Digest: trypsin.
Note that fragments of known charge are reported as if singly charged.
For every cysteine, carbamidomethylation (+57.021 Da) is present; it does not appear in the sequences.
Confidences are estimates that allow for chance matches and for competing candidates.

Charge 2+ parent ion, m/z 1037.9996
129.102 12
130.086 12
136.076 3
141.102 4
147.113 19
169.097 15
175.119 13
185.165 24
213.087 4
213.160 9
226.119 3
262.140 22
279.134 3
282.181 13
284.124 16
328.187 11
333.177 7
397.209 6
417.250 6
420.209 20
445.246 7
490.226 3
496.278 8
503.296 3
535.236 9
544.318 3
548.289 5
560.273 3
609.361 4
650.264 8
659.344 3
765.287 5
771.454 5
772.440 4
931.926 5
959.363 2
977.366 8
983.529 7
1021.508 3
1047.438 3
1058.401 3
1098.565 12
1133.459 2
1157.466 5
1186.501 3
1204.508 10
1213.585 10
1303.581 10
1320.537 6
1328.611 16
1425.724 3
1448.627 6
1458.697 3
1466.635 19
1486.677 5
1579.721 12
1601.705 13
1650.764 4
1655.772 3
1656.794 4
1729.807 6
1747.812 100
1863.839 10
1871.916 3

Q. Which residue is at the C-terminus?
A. K, that is, lysine.

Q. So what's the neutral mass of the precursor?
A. Multiplying (m/z − 1.00728) by 2 gives a neutral mass of 2073.985 Da.

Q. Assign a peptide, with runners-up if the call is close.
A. VIDPALYVARPDDDDSADK (confidence 0.99)

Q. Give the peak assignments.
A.
m/z 129.102: y1-H2O
m/z 130.086: y1-NH3
m/z 136.076: Y immonium
m/z 141.102: int PA-CO
m/z 147.113: y1
m/z 169.097: int PA
m/z 185.165: a2
m/z 213.087: int DP
m/z 213.160: b2
m/z 262.140: y2
m/z 282.181: int PAL
m/z 284.124: int DPA
m/z 328.187: b3
m/z 333.177: y3
m/z 397.209: int IDPA
m/z 420.209: y4
m/z 445.246: int PALY
m/z 496.278: b5
m/z 535.236: y5
m/z 609.361: b6
m/z 650.264: y6
m/z 765.287: y7
m/z 931.926: y17(2+)
m/z 959.363: y9-H2O
m/z 977.366: y9
m/z 1133.459: y10
m/z 1186.501: y11-H2O
m/z 1204.508: y11
m/z 1303.581: y12
m/z 1425.724: b13
m/z 1448.627: y13-H2O
m/z 1466.635: y13
m/z 1579.721: y14
m/z 1650.764: y15
m/z 1729.807: y16-H2O
m/z 1747.812: y16

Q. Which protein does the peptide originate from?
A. RNA helicase (LOC118281599, A0A2H1W8U6, Spodoptera frugiperda), residues 424 to 442.

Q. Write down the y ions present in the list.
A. y1, y2, y3, y4, y5, y6, y7, y9, y10, y11, y12, y13, y14, y15, y16 and y17.

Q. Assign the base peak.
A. That's y16 at m/z 1747.812, in other words the last 16 residues (PALYVARPDDDDSADK), charge 1+.

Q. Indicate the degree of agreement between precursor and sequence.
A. -0.4 ppm, based on a calculated m/z of 1038.0000.